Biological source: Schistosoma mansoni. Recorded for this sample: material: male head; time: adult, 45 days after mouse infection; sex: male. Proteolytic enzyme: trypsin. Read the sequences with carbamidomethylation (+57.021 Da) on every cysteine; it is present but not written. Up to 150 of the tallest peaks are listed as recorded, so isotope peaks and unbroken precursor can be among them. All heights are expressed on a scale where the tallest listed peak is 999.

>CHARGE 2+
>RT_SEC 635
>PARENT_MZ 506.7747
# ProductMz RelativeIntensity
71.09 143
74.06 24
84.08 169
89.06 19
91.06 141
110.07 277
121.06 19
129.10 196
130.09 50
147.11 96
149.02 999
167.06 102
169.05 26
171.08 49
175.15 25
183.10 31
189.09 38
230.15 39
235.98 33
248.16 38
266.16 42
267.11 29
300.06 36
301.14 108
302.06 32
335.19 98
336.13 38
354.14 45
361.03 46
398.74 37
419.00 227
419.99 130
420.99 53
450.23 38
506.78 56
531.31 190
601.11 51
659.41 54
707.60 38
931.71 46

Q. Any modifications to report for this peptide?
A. No.

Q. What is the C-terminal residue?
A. K (lysine).

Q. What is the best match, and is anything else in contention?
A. SEHKPVSTK, near certain

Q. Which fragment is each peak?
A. 74.06 [immonium T]; 84.08 [immonium K-NH3]; 110.07 [immonium H]; 129.10 [y(1)-H2O]; 130.09 [y(1)-NH3]; 147.11 [y(1)]; 189.09 [a(2)]; 230.15 [y(2)-H2O]; 248.16 [y(2)]; 266.16 [y(5)^2]; 335.19 [y(3)]; 336.13 [b(3)-H2O]; 354.14 [b(3)]; 398.74 [y(7)^2]; 506.78 [p^2]; 531.31 [y(5)]; 659.41 [y(6)]

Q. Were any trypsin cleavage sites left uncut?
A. It has none.